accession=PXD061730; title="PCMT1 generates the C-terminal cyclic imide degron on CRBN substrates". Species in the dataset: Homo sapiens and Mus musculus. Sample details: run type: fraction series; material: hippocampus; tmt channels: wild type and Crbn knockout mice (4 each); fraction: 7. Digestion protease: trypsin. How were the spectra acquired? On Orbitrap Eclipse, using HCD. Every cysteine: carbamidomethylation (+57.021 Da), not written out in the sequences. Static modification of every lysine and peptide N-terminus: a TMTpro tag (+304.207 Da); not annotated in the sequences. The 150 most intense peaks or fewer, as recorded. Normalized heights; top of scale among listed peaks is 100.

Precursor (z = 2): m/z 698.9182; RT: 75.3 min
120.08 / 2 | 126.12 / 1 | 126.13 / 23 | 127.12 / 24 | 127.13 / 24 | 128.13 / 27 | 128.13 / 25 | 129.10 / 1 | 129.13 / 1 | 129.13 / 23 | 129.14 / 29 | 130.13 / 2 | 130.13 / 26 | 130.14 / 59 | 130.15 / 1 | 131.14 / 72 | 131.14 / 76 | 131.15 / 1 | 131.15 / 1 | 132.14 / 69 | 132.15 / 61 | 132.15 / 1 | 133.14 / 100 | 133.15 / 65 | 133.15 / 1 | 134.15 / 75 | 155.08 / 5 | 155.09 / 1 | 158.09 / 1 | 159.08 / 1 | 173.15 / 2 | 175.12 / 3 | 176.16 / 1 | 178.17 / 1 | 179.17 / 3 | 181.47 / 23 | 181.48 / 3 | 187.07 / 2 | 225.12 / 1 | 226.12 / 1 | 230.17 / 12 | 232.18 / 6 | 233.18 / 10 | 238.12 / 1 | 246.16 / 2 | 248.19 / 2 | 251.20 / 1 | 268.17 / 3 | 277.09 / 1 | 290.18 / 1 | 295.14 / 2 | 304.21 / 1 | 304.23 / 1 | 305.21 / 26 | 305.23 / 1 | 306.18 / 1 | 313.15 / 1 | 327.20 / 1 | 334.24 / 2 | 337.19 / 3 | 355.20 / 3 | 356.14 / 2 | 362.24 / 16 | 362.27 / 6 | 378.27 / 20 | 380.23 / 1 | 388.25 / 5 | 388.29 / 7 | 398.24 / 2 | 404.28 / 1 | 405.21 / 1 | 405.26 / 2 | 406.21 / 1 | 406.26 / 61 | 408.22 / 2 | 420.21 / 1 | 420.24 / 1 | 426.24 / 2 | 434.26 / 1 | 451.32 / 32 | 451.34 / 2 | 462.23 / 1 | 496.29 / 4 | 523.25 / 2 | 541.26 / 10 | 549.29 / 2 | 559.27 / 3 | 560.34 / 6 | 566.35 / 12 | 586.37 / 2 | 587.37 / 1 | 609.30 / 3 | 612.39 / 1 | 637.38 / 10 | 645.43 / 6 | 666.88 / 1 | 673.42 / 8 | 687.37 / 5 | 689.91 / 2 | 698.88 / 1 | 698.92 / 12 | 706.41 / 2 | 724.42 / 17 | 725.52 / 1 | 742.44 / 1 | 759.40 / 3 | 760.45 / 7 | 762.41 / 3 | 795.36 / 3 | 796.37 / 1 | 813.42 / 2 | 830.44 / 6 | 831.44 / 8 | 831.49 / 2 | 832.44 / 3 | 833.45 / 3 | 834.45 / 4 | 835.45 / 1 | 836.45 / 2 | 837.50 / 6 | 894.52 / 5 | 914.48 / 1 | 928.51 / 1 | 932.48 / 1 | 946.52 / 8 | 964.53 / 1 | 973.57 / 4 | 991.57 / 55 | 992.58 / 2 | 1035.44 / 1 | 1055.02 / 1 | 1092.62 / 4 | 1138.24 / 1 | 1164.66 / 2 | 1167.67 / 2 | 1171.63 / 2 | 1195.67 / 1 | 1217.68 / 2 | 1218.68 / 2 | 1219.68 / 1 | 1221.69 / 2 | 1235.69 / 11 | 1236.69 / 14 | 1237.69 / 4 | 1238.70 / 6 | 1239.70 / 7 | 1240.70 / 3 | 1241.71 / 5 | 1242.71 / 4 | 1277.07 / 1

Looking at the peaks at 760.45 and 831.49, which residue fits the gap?
A gap of 71.04 fits alanine (A), residue mass 71.04.

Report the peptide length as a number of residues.
Residues: 8.

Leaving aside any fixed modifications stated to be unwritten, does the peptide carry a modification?
Negative.

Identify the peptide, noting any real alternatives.
TPGLSADK, confident, 99%

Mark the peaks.
126.12: tag reporter
126.13: tag reporter
127.12: tag reporter
127.13: tag reporter
128.13: tag reporter
128.13: tag reporter
129.13: tag reporter
129.13: tag reporter
129.14: tag reporter
130.13: tag reporter
130.13: tag reporter
130.14: tag reporter
130.15: tag reporter
131.14: tag reporter
131.14: tag reporter
131.15: tag reporter
131.15: tag reporter
132.14: tag reporter
132.15: tag reporter
132.15: tag reporter
133.14: tag reporter
133.15: tag reporter
133.15: tag reporter
134.15: tag reporter
155.08: internal-PG
159.08: internal-SA
187.07: internal-AD
268.17: internal-PGL
305.21: whole tag
355.20: internal-PGLS
378.27: a1
406.26: b1
426.24: internal-PGLSA
451.32: y1
496.29: y7^2
541.26: internal-PGLSAD
560.34: b3
566.35: y2
637.38: y3
645.43: a4
673.42: b4
689.91: p-H2O^2
698.92: p^2
706.41: y4-H2O
724.42: y4
742.44: b5-H2O
760.45: b5
831.49: b6
837.50: y5
894.52: y6
928.51: b7-H2O
946.52: b7
973.57: y7-H2O
991.57: y7
992.58: y7+i

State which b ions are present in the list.
b1, b3, b4, b5, b6 and b7.